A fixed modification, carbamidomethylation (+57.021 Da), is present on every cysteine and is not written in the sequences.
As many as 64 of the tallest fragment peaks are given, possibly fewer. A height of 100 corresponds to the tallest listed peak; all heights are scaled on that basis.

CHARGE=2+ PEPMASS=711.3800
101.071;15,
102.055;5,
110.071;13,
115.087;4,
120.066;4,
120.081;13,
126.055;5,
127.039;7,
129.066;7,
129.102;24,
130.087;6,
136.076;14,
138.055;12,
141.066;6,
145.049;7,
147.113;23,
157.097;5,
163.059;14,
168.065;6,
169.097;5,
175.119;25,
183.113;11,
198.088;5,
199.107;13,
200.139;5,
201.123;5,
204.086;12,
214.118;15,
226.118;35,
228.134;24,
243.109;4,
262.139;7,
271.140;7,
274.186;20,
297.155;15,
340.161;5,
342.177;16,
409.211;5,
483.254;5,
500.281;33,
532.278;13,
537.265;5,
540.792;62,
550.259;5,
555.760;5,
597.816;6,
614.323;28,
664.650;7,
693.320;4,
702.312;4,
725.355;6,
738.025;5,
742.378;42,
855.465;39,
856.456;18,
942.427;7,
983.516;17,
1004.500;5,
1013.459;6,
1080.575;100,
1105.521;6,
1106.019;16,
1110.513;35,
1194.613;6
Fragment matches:
1080.58: y9
540.79: y9^2+
742.38: y6
855.47: y7
226.12: internal PQ
500.28: y4
614.32: y5
175.12: y1
228.13: b3
129.10: internal GV-CO
274.19: y2
983.52: y8
342.18: b4
101.07: a2
214.12: internal VN
532.28: y9-NH3^2+
129.07: b2
271.14: internal GVN
1194.61: y10
725.36: y6-NH3
597.82: y10^2+
157.10: internal GV
550.26: b6-NH3
102.06: immonium E
483.25: y4-NH3
200.14: a3
340.16: internal NPQ
243.11: internal QN
Potential peptides:
1. AGVNPQLQNPEVR (very high, 99%)
Mods: none | Molecular formula: C60H100N20O20 | Calculated mass: 1420.7423 Da | Explained intensity: 63% | Bond coverage: 10 of 12 | Taxon: Homo sapiens | Neutral mass: 1420.745 Da | Order not fixed by the main ion series: A1-G2, P10-E11
Probable co-eluting peptide: TPNPANQYQFDK [z=2] - y1 147.11, b2 199.11, y2 262.14, y4 537.27, y7 942.43, y8 1013.46, y9 1110.51

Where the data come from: Sample source (organism): Homo sapiens. Conditions of this sample: material: cultured cells; medium: RPMI 1640 with 10% fetal calf serum. The spectra were recorded with HCD fragmentation.